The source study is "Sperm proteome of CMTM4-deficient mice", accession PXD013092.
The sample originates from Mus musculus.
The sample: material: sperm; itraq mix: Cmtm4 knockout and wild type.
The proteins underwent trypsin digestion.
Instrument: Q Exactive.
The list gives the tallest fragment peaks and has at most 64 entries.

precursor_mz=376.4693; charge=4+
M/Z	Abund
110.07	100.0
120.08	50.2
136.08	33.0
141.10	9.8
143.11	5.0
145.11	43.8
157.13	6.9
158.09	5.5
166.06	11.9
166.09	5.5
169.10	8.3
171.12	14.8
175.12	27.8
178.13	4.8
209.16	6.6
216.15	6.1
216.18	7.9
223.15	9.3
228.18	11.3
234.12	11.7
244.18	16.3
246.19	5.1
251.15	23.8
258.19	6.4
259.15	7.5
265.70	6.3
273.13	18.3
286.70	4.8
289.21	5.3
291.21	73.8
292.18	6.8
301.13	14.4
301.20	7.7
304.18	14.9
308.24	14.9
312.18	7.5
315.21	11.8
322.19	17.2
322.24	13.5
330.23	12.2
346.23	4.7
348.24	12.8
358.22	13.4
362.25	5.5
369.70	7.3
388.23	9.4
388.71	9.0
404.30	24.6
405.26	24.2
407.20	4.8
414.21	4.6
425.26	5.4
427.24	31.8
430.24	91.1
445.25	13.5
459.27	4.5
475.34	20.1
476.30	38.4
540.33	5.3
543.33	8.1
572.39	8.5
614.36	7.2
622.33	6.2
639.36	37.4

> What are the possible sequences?
[iTRAQ4plex]-VADIALHYANK[iTRAQ4plex]
Reliability: 0.99

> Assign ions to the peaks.
291.21 → y1
405.26 → y2
476.30 → y3
639.36 → y4
388.71 → y5++
445.25 → y6++
244.18 → b1
315.21 → b2
430.24 → b3
543.33 → b4
614.36 → b5
388.23 → y2-NH3
459.27 → y3-NH3
622.33 → y4-NH3
216.18 → a1
223.15 → internal LH-CO
251.15 → internal LH
273.13 → internal HY-CO
301.13 → internal HY
322.19 → internal ALH
414.21 → internal LHY
110.07 → immonium H
136.08 → immonium Y
145.11 → whole tag

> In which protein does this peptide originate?
T-complex protein 1 subunit theta (Cct8, P42932), residues 297 to 307; number of other genes with the same peptide: 1.